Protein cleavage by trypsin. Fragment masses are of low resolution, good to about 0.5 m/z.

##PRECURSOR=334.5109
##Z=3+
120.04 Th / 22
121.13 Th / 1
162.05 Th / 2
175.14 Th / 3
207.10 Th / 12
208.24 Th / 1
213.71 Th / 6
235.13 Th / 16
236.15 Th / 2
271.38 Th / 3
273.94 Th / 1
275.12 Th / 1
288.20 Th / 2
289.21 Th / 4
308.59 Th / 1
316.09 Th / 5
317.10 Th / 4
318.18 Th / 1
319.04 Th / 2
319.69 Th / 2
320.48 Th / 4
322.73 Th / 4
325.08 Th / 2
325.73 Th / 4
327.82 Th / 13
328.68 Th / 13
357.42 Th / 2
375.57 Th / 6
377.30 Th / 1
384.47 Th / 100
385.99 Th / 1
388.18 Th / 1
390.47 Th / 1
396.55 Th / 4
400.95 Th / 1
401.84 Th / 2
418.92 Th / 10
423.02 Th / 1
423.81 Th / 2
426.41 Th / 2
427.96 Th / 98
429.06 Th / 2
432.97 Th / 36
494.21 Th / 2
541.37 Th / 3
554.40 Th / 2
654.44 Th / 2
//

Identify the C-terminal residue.
R, arginine.

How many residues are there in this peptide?
Residues: 8.

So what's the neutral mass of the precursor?
The m/z less the proton mass (1.00728), all multiplied by 3, is 1000.511 Da.

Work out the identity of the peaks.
{"y1 +R": 175.14, "y2 +N": 289.21, "y3 +H": 426.41, "y3++": 213.71, "y4 +D": 541.37, "y5++ +L": 327.82, "y6++ +L": 384.47, "y7++ +S": 427.96, "b2 +FS": 235.13, "y7-H2O++": 418.92, "a2": 207.10, "immonium F": 120.04}

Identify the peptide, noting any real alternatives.
FSLLDHNR (near certain)